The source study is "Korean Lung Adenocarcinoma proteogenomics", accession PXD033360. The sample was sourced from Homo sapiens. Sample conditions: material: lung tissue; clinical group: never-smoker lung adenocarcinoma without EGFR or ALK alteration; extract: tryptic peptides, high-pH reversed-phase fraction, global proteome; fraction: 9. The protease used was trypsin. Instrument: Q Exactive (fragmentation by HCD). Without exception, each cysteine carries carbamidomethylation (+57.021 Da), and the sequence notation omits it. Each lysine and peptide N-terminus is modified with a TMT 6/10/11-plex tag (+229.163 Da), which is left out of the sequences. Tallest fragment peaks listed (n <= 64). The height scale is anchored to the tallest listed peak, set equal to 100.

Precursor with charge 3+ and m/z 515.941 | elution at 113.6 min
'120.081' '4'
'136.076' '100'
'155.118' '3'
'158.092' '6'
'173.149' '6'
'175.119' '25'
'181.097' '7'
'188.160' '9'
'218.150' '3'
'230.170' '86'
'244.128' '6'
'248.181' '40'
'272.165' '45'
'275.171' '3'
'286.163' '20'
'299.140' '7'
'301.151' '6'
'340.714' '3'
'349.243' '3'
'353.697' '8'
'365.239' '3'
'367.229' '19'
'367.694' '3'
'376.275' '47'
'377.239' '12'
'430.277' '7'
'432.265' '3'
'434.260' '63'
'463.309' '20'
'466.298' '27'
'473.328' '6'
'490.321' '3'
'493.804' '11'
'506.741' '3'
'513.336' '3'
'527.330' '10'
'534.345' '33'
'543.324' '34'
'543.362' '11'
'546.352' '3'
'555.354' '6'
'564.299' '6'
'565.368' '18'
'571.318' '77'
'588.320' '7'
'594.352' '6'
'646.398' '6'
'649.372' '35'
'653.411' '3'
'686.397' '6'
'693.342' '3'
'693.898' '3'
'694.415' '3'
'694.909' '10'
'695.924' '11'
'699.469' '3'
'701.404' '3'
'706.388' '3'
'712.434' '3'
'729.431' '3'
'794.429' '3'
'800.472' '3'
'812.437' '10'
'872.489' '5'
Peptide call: FGHYYDASK
Chance of being right: 0.99
Mods: only the fixed ones; Elemental formula: C67[13C]8H106N14[15N]2O19; Calculated monoisotopic mass: 1544.8029 Da; Share of listed intensity explained: 58%; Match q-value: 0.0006; Source protein: Elongator complex protein 4 (ELP4, Q96EB1); Species: Homo sapiens; Observed mass: 1544.801 Da
Identified fragments: {"120.081": "Imm-F", "136.076": "Imm-Y", "230.170": "tag ion", "286.163": "b3++", "349.243": "a1+", "367.694": "b4++", "376.275": "y1+", "377.239": "b1+", "434.260": "b2+", "463.309": "y2+", "506.741": "b6++", "534.345": "y3+", "543.324": "a3+", "571.318": "b3+", "649.372": "y4+", "794.429": "y5-H2O+", "812.437": "y5+"}